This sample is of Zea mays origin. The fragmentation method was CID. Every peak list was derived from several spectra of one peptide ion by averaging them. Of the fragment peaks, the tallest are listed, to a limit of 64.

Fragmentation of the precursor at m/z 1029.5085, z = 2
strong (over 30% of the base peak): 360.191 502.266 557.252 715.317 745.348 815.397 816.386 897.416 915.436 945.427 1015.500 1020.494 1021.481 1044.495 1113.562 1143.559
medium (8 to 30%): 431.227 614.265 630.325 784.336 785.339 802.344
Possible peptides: {"VEAEQGTSLVVEADQAAQGR": "99%"}
PTMs: none
Calculated monoisotopic mass: 2057.0025 Da
Bond coverage: 14 of 19
Residues the ladder does not order: V1-E4, Q18-R20
Annotated peaks: 360.19 y3 | 431.23 y4 | 502.27 y5 | 557.25 b5 | 614.27 b6 | 630.33 y6 | 715.32 b7 | 745.35 y7 | 784.34 b8-H2O | 802.34 b8 | 815.40 y16(2+) | 816.39 y8 | 897.42 b9-H2O | 915.44 b9 | 945.43 y9 | 1020.49 parent-H2O(2+) | 1044.50 y10 | 1113.56 b11 | 1143.56 y11